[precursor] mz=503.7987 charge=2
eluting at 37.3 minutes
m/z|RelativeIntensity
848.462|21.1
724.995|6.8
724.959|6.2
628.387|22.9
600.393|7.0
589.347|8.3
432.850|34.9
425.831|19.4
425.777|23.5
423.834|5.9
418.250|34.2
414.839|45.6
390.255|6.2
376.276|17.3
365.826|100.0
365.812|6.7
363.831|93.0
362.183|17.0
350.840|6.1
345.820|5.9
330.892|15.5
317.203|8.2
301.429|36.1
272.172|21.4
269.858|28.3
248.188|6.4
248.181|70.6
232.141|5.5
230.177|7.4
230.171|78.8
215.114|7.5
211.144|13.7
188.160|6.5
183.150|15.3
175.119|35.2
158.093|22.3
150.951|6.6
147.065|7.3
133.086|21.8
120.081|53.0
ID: [TMT6plex]-STPLFGR (0.98)
PTMs: a TMT 6/10/11-plex tag on the N-terminus
Chemical formula: C43[13C]4H76N11[15N]O12
From protein: Striated muscle-specific serine/threonine-protein kinase (Speg, Q62407)
Taxon: Mus musculus
Order not fixed by the main ion series: P3-L4
Peak labels: imm(F) 120.08; y1-NH3 158.09; y1 175.12; y2-NH3 215.11; intact tag 230.17; y2 232.14; b1 317.20; y3-NH3 362.18; a2 390.26; b2 418.25; y5 589.35; a4 600.39; b4 628.39

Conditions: Taxon: Mus musculus. Cleavage enzyme: trypsin. Fragmentation: HCD; instrument: Q Exactive HF.